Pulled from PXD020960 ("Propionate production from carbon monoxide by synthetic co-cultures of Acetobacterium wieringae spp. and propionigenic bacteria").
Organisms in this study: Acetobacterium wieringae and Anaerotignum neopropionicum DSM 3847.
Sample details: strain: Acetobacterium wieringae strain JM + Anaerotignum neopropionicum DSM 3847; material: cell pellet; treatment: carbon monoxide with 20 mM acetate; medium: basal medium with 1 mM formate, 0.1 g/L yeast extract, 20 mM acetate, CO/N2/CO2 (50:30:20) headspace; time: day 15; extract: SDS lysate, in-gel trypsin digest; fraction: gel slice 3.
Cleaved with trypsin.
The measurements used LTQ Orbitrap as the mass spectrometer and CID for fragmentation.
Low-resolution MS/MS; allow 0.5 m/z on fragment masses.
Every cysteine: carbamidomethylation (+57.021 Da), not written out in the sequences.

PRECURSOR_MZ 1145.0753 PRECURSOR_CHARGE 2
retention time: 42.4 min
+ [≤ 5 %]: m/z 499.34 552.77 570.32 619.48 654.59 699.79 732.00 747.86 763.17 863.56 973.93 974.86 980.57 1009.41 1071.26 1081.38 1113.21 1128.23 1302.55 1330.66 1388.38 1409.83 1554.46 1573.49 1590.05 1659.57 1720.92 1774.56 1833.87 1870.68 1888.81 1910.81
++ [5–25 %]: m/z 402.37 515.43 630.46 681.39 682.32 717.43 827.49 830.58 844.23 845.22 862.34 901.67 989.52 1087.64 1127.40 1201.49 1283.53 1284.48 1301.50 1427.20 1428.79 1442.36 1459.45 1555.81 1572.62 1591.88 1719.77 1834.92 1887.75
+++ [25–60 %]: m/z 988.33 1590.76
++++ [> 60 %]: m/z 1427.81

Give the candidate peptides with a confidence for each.
1. EAAALNEYPENVSALSDLGIGR: 99%

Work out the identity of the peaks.
y14 at 1427.81; y10 at 988.33; y15 at 1590.76; y7 at 717.43; y14 isotope at 1428.79; b8 at 862.34; b15 at 1572.62; y8 at 830.58; y5 at 515.43; b8-17 at 845.22; b8-18 at 844.23; b12 at 1301.50; b7-18 at 681.39; y10 isotope at 989.52; b12-17 at 1284.48; b12-18 at 1283.53; b14 at 1459.45; b18 at 1887.75; y15 isotope at 1591.88; y4 at 402.37; y16 at 1719.77; y9 at 901.67; y12 at 1201.49; y11 at 1087.64; y6 at 630.46; b15-17 at 1555.81; y16 isotope at 1720.92; b10-17 at 1071.26; y14-18 at 1409.83; b18 isotope at 1888.81; b15 isotope at 1573.49; y17 at 1833.87; b16 at 1659.57; y18^2+ at 973.93; y19^2+ at 1009.41; b12 isotope at 1302.55; b18-17 at 1870.68; y13 at 1330.66; b6 at 570.32

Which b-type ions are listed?
b6, b8, b12, b14, b15, b16 and b18.

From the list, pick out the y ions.
y4, y5, y6, y7, y8, y9, y10, y11, y12, y13, y14, y15, y16, y17, y18 and y19.

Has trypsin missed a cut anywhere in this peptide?
Missed cleavages: none.

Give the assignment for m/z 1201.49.
m/z 1201.49 is identified as y12, representing the last 12 residues (NVSALSDLGIGR), charge 1+.